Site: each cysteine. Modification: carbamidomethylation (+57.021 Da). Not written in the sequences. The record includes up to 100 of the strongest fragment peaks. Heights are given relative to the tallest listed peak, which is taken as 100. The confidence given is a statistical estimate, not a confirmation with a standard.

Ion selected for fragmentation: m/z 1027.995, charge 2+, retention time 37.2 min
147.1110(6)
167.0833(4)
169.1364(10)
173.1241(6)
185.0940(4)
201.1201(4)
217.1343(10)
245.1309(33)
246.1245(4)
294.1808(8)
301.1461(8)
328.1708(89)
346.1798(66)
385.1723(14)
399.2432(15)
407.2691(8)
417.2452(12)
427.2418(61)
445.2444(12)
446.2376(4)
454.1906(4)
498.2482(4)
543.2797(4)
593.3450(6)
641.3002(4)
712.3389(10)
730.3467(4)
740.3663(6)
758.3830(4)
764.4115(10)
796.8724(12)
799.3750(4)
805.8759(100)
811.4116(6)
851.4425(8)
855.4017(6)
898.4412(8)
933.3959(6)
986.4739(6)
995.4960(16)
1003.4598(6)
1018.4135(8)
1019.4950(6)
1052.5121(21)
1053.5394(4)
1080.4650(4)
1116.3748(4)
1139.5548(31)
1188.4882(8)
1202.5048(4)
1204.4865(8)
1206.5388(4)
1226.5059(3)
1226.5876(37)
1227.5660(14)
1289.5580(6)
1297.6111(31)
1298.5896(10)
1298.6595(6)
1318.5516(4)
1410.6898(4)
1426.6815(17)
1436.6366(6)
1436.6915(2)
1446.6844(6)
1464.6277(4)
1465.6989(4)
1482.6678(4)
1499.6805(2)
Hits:
#1 LMTVPSEASSGGSSGNWLFK 99%
Modified residues: none
Monoisotopic mass: 2053.9779 Da
Backbone bonds with an ion: 15 of 19
Measured neutral mass: 2053.975 Da
Order not fixed by the main ion series: L1-M2, P5-S6, G12-S13, G15-N16
Fragment annotation: y16++ 805.8759; b3-H2O 328.1708; b3 346.1798; b4-H2O 427.2418; y12 1226.5876; b2 245.1309; y13 1297.6111; y11 1139.5548; y10 1052.5121; y14 1426.6815; y9 995.4960; internal PSEA 385.1723; b4 445.2444; y16-H2O++ 796.8724; a2 217.1343; y6 764.4115; y2 294.1808; y3 407.2691; y7 851.4425; b9-H2O 898.4412; y17++ 855.4017; y1 147.1110; y4 593.3450; b7-H2O 740.3663; b8-H2O 811.4116; b10 1003.4598; precursor-NH3++ 1019.4950; internal PS-H2O 167.0833; internal PS 185.0940; b7 758.3830

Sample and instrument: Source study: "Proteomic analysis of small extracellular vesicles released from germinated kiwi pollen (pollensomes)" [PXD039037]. Material from Actinidia chinensis was analysed. Sample conditions: material: extracellular vesicles from pollen; treatment: germinated pollen; medium: germination medium (10% sucrose, boric acid, calcium nitrate). Protein digestion was performed with trypsin. Recorded on TripleTOF 6600.